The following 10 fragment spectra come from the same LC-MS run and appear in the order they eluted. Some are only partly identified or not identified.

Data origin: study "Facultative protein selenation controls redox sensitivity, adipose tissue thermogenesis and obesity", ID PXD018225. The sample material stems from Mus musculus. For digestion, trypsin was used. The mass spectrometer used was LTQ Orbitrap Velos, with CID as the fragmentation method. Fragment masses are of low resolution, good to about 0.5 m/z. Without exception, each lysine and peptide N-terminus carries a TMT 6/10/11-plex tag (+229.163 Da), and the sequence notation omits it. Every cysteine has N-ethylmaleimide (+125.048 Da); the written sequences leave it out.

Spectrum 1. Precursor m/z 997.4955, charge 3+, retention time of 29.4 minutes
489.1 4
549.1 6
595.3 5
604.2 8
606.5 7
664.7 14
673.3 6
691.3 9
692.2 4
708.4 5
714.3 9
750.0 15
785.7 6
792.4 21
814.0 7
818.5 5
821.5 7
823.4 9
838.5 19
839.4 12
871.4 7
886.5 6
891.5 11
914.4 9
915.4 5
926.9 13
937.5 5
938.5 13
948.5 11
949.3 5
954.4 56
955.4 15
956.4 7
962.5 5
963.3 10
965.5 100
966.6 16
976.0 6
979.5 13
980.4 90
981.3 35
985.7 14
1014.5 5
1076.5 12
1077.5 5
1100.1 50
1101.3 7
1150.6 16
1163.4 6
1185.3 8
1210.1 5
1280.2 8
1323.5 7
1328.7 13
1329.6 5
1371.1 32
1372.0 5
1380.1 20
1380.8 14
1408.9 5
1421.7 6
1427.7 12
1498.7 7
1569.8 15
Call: AAAQEADGAGSAVVAAGGGSSGQVTSN(deam)GSIGR
Certainty: good, 85%
Other possibilities: anything else - speculative, 15%
Modifications: deamidation on N27; Mass error: +3.6 ppm; Backbone bonds with an ion: 18 of 31; Source protein: Putative lipid scramblase CLPTM1 (Clptm1, Q8VBZ3); Protein's organism: Mus musculus; Residues the ladder does not order: A1-D7, G8-A9, G10-V13, G18-S20, G22-Q23
Matched peaks:
1100.1 → b24^2+
1371.1 → b30-18^2+
792.4 → y8
1380.1 → b30^2+
1150.6 → b25^2+
1569.8 → b16
750.0 → b15^2+
1328.7 → b13
1076.5 → y11
1427.7 → b14
891.5 → y9
691.3 → y7
914.4 → b20^2+
604.2 → y6
1185.3 → b26-18^2+
1280.2 → b28^2+
814.0 → b17^2+
1323.5 → b29^2+
1498.7 → b15
1163.4 → y12
886.5 → b7
673.3 → y7-18
1421.7 → y16
1014.5 → b9
1077.5 → y11 iso1
1329.6 → b13 iso1
1408.9 → b31^2+
692.2 → y7 iso1
489.1 → y5

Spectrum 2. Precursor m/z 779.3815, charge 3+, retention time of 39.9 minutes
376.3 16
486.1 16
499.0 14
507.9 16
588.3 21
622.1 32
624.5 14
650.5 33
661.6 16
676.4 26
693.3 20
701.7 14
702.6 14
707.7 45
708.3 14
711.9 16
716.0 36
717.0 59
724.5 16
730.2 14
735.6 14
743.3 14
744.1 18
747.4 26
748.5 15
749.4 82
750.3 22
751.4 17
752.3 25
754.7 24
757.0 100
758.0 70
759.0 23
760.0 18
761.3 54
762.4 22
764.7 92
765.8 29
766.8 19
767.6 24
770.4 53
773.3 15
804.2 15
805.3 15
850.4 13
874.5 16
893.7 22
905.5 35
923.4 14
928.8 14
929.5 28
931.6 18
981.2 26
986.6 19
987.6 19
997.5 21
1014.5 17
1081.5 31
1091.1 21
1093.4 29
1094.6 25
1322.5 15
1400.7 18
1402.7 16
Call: ARDCLTPMGMTSENVAER at M+1
Certainty: firm, 99%
Other possibilities: none
Modifications: only the fixed ones; Backbone bonds with an ion: 10 of 17; Source protein: 3-ketoacyl-CoA thiolase A, peroxisomal (Acaa1a, Q921H8); Protein's organism: Mus musculus; Residues the ladder does not order: A1-L5, P7-M8, N14-V15, A16-E17
Matched peaks:
717.0 → y6
716.0 → b10^2+
905.5 → y8
650.5 → b9^2+
622.1 → b8^2+
1081.5 → b17^2+
1093.4 → y10
981.2 → b15^2+
997.5 → b6-17
588.3 → y5
1014.5 → b6
661.6 → y12^2+
507.9 → b6^2+
711.9 → y13^2+
874.5 → b13^2+
773.3 → prec-18^3+
804.2 → y7

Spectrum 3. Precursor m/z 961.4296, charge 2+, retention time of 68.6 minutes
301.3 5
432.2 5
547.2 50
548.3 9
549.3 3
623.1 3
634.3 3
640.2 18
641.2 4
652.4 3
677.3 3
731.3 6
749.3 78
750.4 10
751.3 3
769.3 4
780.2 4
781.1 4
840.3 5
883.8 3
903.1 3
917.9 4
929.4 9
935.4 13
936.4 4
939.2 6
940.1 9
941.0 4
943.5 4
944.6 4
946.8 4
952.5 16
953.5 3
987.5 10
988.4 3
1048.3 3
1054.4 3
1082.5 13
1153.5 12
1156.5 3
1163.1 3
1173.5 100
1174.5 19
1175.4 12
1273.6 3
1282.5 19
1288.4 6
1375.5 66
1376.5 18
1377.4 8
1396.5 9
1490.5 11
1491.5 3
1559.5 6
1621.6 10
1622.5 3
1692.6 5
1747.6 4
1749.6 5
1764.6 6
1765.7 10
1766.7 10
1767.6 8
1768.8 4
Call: AMDSDWFAQ(deam)NYMGR
Certainty: firm, 98%
Other possibilities: none
Modifications: deamidation on Q9; Mass error: +5.7 ppm; Backbone bonds with an ion: 12 of 13; Source protein: Trifunctional enzyme subunit beta, mitochondrial (Hadhb, Q99JY0); Protein's organism: Mus musculus; Residues the ladder does not order: M12-G13
Matched peaks:
1173.5 → y9
749.3 → b5
1375.5 → y11
547.2 → b3
1174.5 → y9 iso1
1282.5 → b9
1376.5 → y11 iso1
640.2 → y5
952.5 → prec-18^2+
935.4 → b6
1082.5 → b7
1153.5 → b8
1490.5 → y12
1621.6 → y13
750.4 → b5 iso1
987.5 → y8
1396.5 → b10
548.3 → b3 iso1
731.3 → b5-18
1559.5 → b11
1288.4 → y10
840.3 → y7
432.2 → b2
641.2 → y5 iso1
1747.6 → b13
936.4 → b6 iso1
769.3 → y6
1622.5 → y13 iso1
1054.4 → a7
1156.5 → y9-17
634.3 → b4
623.1 → y5-17
988.4 → y8 iso1
1491.5 → y12 iso1

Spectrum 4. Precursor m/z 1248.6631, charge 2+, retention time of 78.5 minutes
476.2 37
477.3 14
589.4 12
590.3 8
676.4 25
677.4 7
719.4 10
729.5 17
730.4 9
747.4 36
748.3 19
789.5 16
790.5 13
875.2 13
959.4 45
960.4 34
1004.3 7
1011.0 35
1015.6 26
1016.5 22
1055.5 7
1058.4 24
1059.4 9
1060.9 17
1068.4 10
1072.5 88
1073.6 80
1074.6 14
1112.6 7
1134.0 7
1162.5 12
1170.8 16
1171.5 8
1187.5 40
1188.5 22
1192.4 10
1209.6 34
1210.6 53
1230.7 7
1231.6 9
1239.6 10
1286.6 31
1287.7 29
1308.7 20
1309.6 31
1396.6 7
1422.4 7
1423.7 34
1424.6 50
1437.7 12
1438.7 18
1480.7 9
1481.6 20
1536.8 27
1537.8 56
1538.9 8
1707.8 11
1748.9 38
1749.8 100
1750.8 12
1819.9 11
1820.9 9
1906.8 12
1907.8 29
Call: MDISAPDVEVHGPEWNLK at M+1
Certainty: firm, 98%
Other possibilities: none
Modifications: only the fixed ones; Backbone bonds with an ion: 10 of 17; Source protein: AHNAK nucleoprotein (Ahnak, E9Q616); Protein's organism: Mus musculus; Residues the ladder does not order: M1-D2, P6-D7, P13-K18
Matched peaks:
1072.5 → y7
959.4 → b7
1187.5 → b9
1748.9 → y13
476.2 → b2
747.4 → b5
1011.0 → y16^2+
1423.7 → b11
1209.6 → y8
960.4 → b7 iso1
1286.6 → b10
1287.7 → b10 iso1
1536.8 → y11
1015.6 → y6
676.4 → b4
1058.4 → b8
1188.5 → b9 iso1
1308.7 → y9
748.3 → b5 iso1
789.5 → y4 or b13^2+
477.3 → b2 iso1
875.2 → y13^2+
1437.7 → y10
589.4 → b3
1906.8 → y15
1819.9 → y14
719.4 → a5 or y10^2+
1820.9 → y14 iso1
1059.4 → b8 iso1
1480.7 → b12
1055.5 → y7-17
677.4 → b4 iso1

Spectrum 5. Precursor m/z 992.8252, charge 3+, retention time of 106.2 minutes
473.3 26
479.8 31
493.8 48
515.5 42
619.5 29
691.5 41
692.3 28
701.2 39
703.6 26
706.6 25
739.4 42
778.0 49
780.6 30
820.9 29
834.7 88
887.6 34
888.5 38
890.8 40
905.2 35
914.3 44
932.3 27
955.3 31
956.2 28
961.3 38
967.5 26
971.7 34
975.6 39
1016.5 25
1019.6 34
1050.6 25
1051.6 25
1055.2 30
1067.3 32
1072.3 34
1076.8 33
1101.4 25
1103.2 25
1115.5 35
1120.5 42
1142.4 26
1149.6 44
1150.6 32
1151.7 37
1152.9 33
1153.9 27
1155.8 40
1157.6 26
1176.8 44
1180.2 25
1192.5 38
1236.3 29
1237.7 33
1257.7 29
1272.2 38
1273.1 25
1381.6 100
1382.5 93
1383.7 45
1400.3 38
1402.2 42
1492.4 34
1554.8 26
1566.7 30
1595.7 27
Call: IATPFQVYSWTAPQAEHAMDCVR at M+1
Certainty: tentative, 60%
Other possibilities: anything else - tentative, 40%
Matched peaks:
1381.6 → y11
1382.5 → y11 iso1
1149.6 → b8
914.3 → y15^2+
515.5 → b3
691.5 → y11^2+
887.6 → b6
1237.7 → b20^2+
1150.6 → b8 iso1
1180.2 → b19^2+

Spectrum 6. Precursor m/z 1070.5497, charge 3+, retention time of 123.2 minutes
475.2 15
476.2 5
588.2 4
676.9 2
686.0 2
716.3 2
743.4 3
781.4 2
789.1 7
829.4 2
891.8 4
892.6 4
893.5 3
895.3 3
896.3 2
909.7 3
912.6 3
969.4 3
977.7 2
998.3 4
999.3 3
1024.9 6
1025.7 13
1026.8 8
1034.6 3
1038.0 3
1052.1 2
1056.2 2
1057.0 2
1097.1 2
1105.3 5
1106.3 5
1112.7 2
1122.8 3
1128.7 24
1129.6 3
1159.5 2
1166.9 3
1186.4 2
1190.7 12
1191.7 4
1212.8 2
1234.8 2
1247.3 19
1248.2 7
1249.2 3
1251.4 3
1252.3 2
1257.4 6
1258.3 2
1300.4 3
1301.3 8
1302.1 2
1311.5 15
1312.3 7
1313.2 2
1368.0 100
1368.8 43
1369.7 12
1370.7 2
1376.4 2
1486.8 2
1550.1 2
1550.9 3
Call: EVNGLPIMESNYFDPSKIQLPEDD at M+1
Certainty: good, 85%
Other possibilities: anything else - speculative, 15%
Modifications: only the fixed ones; Backbone bonds with an ion: 9 of 23; Source protein: NADH dehydrogenase [ubiquinone] 1 beta subcomplex subunit 11, mitochondrial (Ndufb11, O09111); Protein's organism: Mus musculus; Residues the ladder does not order: E1-I7, M8-E9, S10-Y12, P15-K17, P21-D24
Matched peaks:
1368.0 → b20^2+
1128.7 → y17^2+
1247.3 → b18^2+
475.2 → y4
1311.5 → b19^2+
1190.7 → b17^2+
789.1 → b12^2+
476.2 → y4 iso1
588.2 → y5
743.4 → y11^2+
686.0 → y10^2+
829.4 → y7
716.3 → y6
1212.8 → b9

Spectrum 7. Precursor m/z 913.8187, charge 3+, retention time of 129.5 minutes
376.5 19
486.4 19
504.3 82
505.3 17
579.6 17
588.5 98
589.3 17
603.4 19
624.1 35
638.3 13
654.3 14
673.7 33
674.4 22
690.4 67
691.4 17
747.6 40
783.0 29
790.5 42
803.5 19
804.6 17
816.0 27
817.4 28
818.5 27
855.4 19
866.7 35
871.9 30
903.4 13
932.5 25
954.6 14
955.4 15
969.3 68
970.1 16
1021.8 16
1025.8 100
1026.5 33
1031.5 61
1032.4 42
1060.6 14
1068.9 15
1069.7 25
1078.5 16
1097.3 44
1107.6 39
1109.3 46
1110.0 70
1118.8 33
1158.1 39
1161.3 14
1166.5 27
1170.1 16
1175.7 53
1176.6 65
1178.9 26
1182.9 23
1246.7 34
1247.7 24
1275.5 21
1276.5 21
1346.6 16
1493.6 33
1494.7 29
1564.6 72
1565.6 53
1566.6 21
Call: DMDLIDVN(deam)EAFAPQFLSVQK
Certainty: good, 90%
Other possibilities: none
Modifications: deamidation on N8; Mass error: +3.6 ppm; Backbone bonds with an ion: 13 of 19; Source protein: 3-ketoacyl-CoA thiolase, mitochondrial (Acaa2, Q8BWT1); Protein's organism: Mus musculus; Residues the ladder does not order: D1-I5, N8-E9, Q14-F15
Matched peaks:
1025.8 → b16^2+
588.5 → y8^2+
504.3 → y2
1564.6 → b12
969.3 → b15^2+
690.4 → y4
1031.5 → b7
1565.6 → b12 iso1
1175.7 → y8
1032.4 → b7 iso1
747.6 → b11^2+
624.1 → y9^2+
1246.7 → y9
673.7 → b10^2+
1118.8 → b18^2+
1493.6 → b11
783.0 → b12^2+
1494.7 → b11 iso1
817.4 → b5
932.5 → b6
1247.7 → y9 iso1
1182.9 → b19^2+
1276.5 → b9 iso1
1275.5 → b9
855.4 → y13^2+
603.4 → y3
803.5 → y5
691.4 → y4 iso1
505.3 → y2 iso1
1078.5 → y7
1346.6 → b10
1068.9 → b17^2+
638.3 → b9^2+

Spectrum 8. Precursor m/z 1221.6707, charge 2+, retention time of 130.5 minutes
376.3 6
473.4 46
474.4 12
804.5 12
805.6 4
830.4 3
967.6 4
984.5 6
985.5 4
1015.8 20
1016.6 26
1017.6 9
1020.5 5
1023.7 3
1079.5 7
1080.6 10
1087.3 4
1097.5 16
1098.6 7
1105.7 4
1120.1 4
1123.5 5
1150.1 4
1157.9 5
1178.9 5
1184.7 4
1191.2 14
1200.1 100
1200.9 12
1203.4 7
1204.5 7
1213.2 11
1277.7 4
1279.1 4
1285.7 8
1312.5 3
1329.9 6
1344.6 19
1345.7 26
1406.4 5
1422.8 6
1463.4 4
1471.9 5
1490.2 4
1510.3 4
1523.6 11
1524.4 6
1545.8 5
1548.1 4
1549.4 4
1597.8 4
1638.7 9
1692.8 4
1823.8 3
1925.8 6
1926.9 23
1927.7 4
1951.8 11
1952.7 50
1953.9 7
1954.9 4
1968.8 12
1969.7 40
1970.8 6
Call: QNFMFSLPN(deam)ITDSVIEK
Certainty: tentative, 45%
Other possibilities: QNFMFSLPNITDSVIEK at M+1 - speculative, 30%; anything else - speculative, 25%
Deamidation and a 13C precursor both add about 1 Da.
Matched peaks for the first candidate:
1345.7 → y10
1097.5 → b7
804.5 → y5
1523.6 → b11
1080.6 → b7-17
1638.7 → b12
1098.6 → b7 iso1
1079.5 → b7-18
984.5 → b6
376.3 → y1
1422.8 → b10
1545.8 → y12
1020.5 → y7
805.6 → y5 iso1
985.5 → b6 iso1
1692.8 → y13
967.6 → b6-17
1823.8 → y14

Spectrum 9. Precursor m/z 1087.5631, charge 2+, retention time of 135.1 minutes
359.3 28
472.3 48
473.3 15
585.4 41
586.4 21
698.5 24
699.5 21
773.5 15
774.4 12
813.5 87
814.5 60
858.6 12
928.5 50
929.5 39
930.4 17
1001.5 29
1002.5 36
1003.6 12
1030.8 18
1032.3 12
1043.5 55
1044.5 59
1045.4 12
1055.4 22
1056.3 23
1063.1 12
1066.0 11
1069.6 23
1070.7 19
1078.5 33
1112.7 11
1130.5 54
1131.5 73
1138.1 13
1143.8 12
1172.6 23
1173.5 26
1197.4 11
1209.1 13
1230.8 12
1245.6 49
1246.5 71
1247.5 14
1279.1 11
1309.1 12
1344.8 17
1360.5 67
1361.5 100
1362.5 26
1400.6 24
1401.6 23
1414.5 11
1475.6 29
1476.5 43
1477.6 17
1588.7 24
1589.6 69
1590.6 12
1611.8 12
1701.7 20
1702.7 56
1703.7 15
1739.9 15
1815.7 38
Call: EIILDDDECPLQIFR at M+1
Certainty: good, 95%
Other possibilities: none
Modifications: only the fixed ones; Backbone bonds with an ion: 9 of 14; Source protein: Afadin (Afdn, Q9QZQ1); Protein's organism: Mus musculus; Residues the ladder does not order: P10-R15
Matched peaks:
813.5 → b5
1360.5 → y10
1043.5 → b7
1130.5 → y8
928.5 → b6
1245.6 → y9
472.3 → b2
585.4 → b3
1001.5 → y7
1475.6 → y11
359.3 → b1
698.5 → b4
1588.7 → y12
1400.6 → b9
1401.6 → b9 iso1
1172.6 → b8
586.4 → b3 iso1
1701.7 → y13
473.3 → b2 iso1
773.5 → y6

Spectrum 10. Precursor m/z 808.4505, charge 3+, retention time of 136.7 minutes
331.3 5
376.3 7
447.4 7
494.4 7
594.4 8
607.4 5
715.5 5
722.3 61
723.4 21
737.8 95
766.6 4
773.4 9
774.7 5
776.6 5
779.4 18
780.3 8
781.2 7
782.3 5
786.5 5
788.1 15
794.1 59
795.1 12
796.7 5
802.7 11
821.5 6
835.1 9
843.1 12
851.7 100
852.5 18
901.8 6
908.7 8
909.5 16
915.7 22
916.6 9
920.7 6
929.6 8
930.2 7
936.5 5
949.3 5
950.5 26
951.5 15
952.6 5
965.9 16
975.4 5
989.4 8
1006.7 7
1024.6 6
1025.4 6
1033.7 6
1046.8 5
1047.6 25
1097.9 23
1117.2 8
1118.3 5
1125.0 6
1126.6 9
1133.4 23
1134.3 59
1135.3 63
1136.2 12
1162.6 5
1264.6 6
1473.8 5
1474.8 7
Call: no reliable match